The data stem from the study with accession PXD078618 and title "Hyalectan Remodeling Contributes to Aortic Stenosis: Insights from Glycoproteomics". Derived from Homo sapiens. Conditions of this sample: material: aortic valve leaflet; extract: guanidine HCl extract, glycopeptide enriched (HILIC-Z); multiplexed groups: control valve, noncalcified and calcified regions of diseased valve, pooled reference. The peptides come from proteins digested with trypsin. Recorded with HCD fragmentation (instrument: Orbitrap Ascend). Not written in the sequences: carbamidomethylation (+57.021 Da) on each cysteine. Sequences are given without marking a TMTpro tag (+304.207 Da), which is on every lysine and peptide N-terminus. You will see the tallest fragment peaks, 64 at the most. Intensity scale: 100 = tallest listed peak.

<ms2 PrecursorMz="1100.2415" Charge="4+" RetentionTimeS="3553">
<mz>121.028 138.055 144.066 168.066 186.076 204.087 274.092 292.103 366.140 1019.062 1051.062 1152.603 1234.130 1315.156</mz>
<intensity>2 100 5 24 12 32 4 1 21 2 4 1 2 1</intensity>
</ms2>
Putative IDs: unknown
Measured neutral mass: 4396.937 Da